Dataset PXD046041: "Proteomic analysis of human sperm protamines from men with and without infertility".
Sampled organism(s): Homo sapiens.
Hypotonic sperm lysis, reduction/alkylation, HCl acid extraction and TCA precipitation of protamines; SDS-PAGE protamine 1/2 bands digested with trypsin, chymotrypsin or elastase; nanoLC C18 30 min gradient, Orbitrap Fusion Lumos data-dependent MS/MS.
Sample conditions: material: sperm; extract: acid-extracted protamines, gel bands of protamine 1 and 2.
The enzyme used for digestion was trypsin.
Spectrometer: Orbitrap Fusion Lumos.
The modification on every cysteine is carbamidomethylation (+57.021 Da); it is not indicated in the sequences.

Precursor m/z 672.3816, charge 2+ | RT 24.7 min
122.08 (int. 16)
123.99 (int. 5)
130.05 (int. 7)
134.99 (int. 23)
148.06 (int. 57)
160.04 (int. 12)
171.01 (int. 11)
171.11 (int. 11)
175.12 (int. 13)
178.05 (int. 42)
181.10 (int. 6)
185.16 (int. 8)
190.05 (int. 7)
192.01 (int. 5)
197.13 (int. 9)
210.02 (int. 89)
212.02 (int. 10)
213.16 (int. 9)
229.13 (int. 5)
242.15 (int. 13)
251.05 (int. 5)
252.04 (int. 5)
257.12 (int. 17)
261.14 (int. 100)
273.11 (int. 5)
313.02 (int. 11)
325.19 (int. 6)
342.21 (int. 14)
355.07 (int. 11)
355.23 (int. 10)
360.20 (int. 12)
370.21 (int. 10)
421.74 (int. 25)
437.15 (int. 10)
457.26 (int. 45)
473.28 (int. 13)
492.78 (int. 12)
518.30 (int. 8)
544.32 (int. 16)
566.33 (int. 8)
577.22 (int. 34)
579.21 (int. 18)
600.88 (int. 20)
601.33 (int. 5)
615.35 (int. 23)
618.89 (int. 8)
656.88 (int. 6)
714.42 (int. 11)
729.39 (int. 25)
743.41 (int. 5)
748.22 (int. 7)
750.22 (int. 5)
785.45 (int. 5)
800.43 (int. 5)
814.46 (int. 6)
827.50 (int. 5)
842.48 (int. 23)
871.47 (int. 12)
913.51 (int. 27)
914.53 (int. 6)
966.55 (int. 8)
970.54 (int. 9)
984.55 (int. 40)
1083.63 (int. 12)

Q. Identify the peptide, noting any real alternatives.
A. IGAGAPVYLAAVLE
Probability correct: 99%
Other candidates: none

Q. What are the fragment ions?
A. 130.05 (y_1-H2O), 148.06 (y_1), 171.11 (b_2), 242.15 (b_3), 257.12 (int. GAGA), 261.14 (y_2), 325.19 (int. GAPV), 355.23 (int. LAAV), 370.21 (b_5), 473.28 (int. PVYL), 566.33 (b_7), 615.35 (int. PVYLAA), 729.39 (b_8), 842.48 (b_9), 913.51 (b_10), 966.55 (b_11-H2O), 984.55 (b_11), 1083.63 (b_12)